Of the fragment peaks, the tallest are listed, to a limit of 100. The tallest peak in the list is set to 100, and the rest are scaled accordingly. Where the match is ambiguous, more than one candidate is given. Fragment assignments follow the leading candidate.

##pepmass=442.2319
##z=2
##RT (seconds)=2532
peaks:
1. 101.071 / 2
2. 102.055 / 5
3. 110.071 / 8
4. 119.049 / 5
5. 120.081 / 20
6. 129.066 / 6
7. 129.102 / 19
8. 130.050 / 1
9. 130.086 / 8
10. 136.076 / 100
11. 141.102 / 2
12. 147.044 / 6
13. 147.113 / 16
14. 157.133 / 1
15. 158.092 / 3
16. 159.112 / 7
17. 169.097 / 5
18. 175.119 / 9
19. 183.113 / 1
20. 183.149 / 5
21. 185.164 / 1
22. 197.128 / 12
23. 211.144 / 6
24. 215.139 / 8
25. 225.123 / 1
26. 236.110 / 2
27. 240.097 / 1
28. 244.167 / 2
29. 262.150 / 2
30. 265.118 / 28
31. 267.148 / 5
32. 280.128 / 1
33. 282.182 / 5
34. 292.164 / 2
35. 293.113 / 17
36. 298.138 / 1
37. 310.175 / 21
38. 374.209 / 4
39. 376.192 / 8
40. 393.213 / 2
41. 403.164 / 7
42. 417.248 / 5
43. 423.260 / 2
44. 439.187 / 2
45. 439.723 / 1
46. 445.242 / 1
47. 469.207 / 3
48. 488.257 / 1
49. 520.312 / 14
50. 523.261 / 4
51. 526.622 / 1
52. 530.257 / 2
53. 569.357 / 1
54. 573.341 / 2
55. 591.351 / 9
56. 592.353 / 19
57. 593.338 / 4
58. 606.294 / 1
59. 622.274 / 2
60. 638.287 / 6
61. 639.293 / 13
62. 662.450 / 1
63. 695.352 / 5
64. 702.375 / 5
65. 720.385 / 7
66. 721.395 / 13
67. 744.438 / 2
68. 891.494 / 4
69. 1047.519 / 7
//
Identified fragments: 102.055 -> Imm-E | 129.102 -> y(1)-H2O | 130.086 -> y(1)-NH3 | 136.076 -> Imm-Y | 141.102 -> internal AP-CO | 147.113 -> y(1) | 169.097 -> internal AP | 183.149 -> internal PL-CO | 211.144 -> internal PL | 265.118 -> a(2) | 280.128 -> internal EAP-H2O | 282.182 -> internal APL | 292.164 -> y(2)-H2O | 293.113 -> b(2) | 298.138 -> internal EAP | 310.175 -> y(2) | 374.209 -> internal PLY | 423.260 -> y(3) | 445.242 -> internal APLY | 520.312 -> y(4) | 591.351 -> y(5) | 702.375 -> y(6)-H2O | 720.385 -> y(6)
Candidate: YEAPLYK
Conf.: firm, 99%
PTMs: none | Molecular formula: C43H62N8O12 | Monoisotopic mass: 882.4487 Da | Precursor error: +0.6 ppm | Explained intensity: 56% | Bond coverage: 6 of 6 | Protein: Dynein heavy chain at 16F (Dhc16F, Q9VWZ3) | Organism: Drosophila melanogaster | Observed mass: 882.449 Da | Stretches of unproven order: none

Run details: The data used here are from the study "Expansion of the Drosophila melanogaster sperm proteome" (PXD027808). Taxon: Drosophila melanogaster. Experimental condition: strain: w1118; material: sperm from seminal vesicles; time: 7 days old; medium: cornmeal medium. Enzymatic digestion was performed using trypsin. Mass spectrometer: Q Exactive.